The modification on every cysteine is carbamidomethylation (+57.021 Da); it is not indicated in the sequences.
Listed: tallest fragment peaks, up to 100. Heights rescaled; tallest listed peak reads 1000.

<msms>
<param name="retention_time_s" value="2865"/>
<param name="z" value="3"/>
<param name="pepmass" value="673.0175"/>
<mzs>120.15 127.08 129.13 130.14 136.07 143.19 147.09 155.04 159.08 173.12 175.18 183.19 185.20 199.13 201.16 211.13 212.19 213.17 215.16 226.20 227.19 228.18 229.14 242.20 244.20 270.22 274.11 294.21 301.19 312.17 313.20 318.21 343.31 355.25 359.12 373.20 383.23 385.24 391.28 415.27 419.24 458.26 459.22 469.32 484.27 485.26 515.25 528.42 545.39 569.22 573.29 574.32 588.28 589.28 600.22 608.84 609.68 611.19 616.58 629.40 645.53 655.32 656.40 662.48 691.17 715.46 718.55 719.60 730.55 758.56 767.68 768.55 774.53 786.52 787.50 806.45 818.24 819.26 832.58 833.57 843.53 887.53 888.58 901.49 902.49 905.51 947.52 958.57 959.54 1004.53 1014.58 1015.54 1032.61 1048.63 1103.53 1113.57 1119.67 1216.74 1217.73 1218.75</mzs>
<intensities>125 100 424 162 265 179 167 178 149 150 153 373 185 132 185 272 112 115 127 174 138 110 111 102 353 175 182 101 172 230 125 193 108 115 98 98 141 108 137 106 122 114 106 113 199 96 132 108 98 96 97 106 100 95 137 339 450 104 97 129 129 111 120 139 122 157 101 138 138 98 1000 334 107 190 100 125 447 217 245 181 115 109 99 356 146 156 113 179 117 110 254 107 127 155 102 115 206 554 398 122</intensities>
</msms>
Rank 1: GDPLTPGYPATDGIYRVPK
Conf.: 99%
Next best: n/a
Modifications: none
Calculated mass: 2016.0316 Da
Error: -0.5 ppm
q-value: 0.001
Protein: glutamate carboxypeptidase II (A0A913WVY8)
Neutral mass: 2016.031 Da
Order not shown by the fragments: G1-D2, P6-Y8, G13-I14, Y15-R16
Fragment matches:
m/z 147.09: y1
m/z 244.20: y2
m/z 343.31: y3
m/z 662.48: y5
m/z 832.58: y7
m/z 947.52: y8
m/z 1048.63: y9
m/z 1119.67: y10
m/z 1216.74: y11
m/z 608.84: y11²⁺
m/z 767.68: y14²⁺
m/z 818.24: y15²⁺
m/z 173.12: b2
m/z 270.22: b3
m/z 383.23: b4
m/z 484.27: b5
m/z 887.53: b17²⁺
m/z 129.13: y1-H2O
m/z 226.20: y2-H2O
m/z 155.04: b2-H2O
m/z 242.20: a3
m/z 355.25: a4
m/z 136.07: imm(Y)
m/z 1217.73: y11 M+1

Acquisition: Species of origin: Exaiptasia diaphana. Conditions of this sample: material: host tissue fraction (symbionts removed). Digested with trypsin. Fragmentation: HCD; instrument: Orbitrap Fusion Lumos. Expect fragment mass errors of up to 0.5 m/z.